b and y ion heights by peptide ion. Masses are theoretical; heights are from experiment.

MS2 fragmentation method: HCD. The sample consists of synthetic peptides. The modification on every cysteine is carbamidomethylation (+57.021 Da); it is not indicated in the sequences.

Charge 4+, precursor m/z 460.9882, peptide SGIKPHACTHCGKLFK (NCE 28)
145.061	30	b_2
147.113	40	y_1
258.145	14	b_3
310.679	36	b_6^2
376.710	51	y_6^2
407.867	34	y_10^3
417.190	33	b_11^3
478.896	16	b_13^3
485.904	42	y_12^3
516.591	26	b_14^3
528.603	73	y_13^3
545.267	46	b_10^2
565.613	34	b_15^3
566.297	63	y_14^3
585.305	99	y_15^3
592.382	27	y_5
611.297	95	y_10^2
728.353	100	y_12^2
752.412	25	y_6

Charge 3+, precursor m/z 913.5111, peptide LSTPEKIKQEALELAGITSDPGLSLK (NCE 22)
147.113	3	y_1
201.123	2	b_2
260.197	4	y_2
302.171	2	b_3
347.229	14	y_3
460.313	1	y_4
528.266	2	b_5
544.303	1	y_11^2
577.824	1	b_10^2
613.343	2	b_11^2
614.387	51	y_6
636.364	2	y_13^2
656.361	1	b_6
669.885	6	b_12^2
729.414	17	y_7
734.406	19	b_13^2
769.445	5	b_7
790.948	47	b_14^2
816.446	34	y_8
826.467	100	b_15^2
854.978	37	b_16^2
897.540	8	b_8
911.520	71	b_17^2
917.494	60	y_9
962.044	32	b_18^2
1005.560	13	b_19^2
1030.578	14	y_10
1063.073	23	b_20^2
1087.599	56	y_11
1158.636	21	y_12
1196.652	6	b_23^2
1271.721	6	y_13
1296.710	2	b_25^2
1400.763	3	y_14

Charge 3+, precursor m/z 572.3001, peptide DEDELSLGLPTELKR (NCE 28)
175.119	15	y_1
245.077	67	b_2
273.174	8	y_4^2
360.104	27	b_3
372.224	46	y_6^2
457.277	25	y_8^2
489.146	16	b_4
513.819	21	y_9^2
557.335	61	y_10^2
613.877	36	y_11^2
646.388	7	y_5
678.398	26	y_12^2
735.912	75	y_13^2
743.441	100	y_6
913.547	30	y_8
1026.631	8	y_9
1113.663	8	y_10

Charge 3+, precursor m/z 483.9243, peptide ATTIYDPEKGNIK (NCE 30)
147.113	10	y_1
173.092	18	b_2
260.197	2	y_2
374.240	1	y_3
393.229	100	y_7^2
431.261	12	y_4
450.743	9	y_8^2
532.275	46	y_9^2
559.356	15	y_5
588.817	27	y_10^2
639.340	36	y_11^2
688.399	6	y_6
689.864	3	y_12^2
785.452	54	y_7
900.479	17	y_8
1063.542	27	y_9
1176.626	1	y_10

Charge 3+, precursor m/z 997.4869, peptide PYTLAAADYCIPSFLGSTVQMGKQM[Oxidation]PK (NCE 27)
147.113	5	y_1
244.166	18	y_2
261.123	43	b_2
362.171	58	b_3
391.201	8	y_3
475.255	32	b_4
546.292	43	b_5
617.329	33	b_6
688.366	16	b_7
704.376	18	y_6
710.868	8	y_13^2
803.393	24	b_8
835.416	17	y_7
876.445	100	y_16^2
932.987	11	y_17^2
963.475	21	y_8
966.457	18	b_9
1013.002	24	y_18^2
1062.543	18	y_9
1094.534	37	y_19^2
1126.487	8	b_10
1152.047	38	y_20^2
1187.566	58	y_21^2
1223.084	62	y_22^2
1239.571	14	b_11
1250.623	11	y_11
1258.603	36	y_23^2
1307.645	22	y_12
1315.145	9	y_24^2
1365.669	23	y_25^2
1751.882	20	y_16

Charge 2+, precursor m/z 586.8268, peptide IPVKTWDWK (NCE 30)
147.113	12	y_1
211.144	13	b_2
310.213	4	b_3
333.192	56	y_2
432.224	3	y_6^2
438.307	4	b_4
448.219	3	y_3
481.758	4	y_7^2
513.774	1	b_8^2
530.285	100	y_8^2
539.355	3	b_5
634.298	4	y_4
735.346	17	y_5
840.461	25	b_7
863.441	25	y_6
962.509	22	y_7
1026.541	4	b_8
1059.562	18	y_8

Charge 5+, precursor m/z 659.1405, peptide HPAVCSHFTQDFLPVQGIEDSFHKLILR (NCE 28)
175.119	14	y_1
235.119	12	b_2
288.203	6	y_2
401.287	5	y_3
507.316	7	y_8^2
514.371	5	y_4
564.830	4	y_9^2
583.264	6	b_10^2
584.665	35	y_15^3
629.351	17	y_10^2
640.777	100	b_11^2
642.466	7	y_5
685.893	8	y_11^2
714.404	28	y_12^2
752.411	5	y_19^3
770.854	45	b_13^2
778.433	43	y_13^2
789.346	6	b_7
789.367	6	b_21^3
827.967	15	y_14^2
876.494	47	y_15^2
926.593	3	y_7
936.414	4	b_8
964.469	3	b_25^3
1013.625	5	y_8
1128.652	6	y_9
1257.695	5	y_10
1427.801	3	y_12

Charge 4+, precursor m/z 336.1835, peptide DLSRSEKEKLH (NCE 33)
156.077	87	y_1
229.118	3	b_2
263.653	1	y_4^2
269.161	23	y_2
327.700	6	y_5^2
342.861	5	y_8^3
371.872	100	y_9^3
397.256	12	y_3
409.567	9	y_10^3
435.738	5	y_7^2
513.788	1	y_8^2
526.298	15	y_4
557.304	9	y_9^2
654.393	3	y_5

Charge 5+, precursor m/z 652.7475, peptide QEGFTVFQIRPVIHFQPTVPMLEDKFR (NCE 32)
175.119	16	y_1
225.645	6	y_3^2
258.108	17	b_2
283.158	10	y_4^2
315.130	4	b_3
322.187	13	y_2
347.680	8	y_5^2
404.222	20	y_6^2
444.904	4	y_11^3
450.282	26	y_3
469.742	5	y_7^2
518.268	100	y_8^2
551.635	2	b_14^3
565.309	42	y_4
567.802	6	y_9^2
600.658	7	b_15^3
603.817	2	b_10^2
618.326	6	y_10^2
643.344	7	b_16^3
653.017	10	y_16^3
666.853	46	y_11^2
685.368	3	y_17^3
694.352	71	y_5
730.882	3	y_12^2
737.402	15	y_18^3
742.400	3	b_19^3
804.416	7	y_13^2
807.436	55	y_6
818.431	18	b_21^3
826.949	3	b_14^2
866.805	9	y_21^3
872.946	3	y_14^2
899.828	3	y_22^3
900.483	5	b_15^2
933.511	6	y_23^3
938.476	19	y_7
1035.529	53	y_8
1105.599	3	y_18^2
1134.598	4	y_9
1332.698	9	y_11

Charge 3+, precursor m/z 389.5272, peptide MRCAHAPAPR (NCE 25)
175.119	10	y_1
220.634	28	y_4^2
256.153	8	y_5^2
272.172	6	y_2
328.641	96	b_5^2
343.209	7	y_3
364.160	47	b_6^2
440.262	100	y_4
511.299	20	y_5
519.217	8	b_4
656.276	16	b_5
727.313	10	b_6

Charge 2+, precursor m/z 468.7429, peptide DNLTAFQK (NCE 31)
147.113	15	y_1
230.077	100	b_2
247.142	1	y_4^2
275.171	25	y_2
297.666	1	y_5^2
343.161	6	b_3
354.208	1	y_6^2
422.240	34	y_3
444.209	2	b_4
493.277	59	y_4
515.246	1	b_5
594.325	66	y_5
662.314	1	b_6
707.409	27	y_6
821.452	1	y_7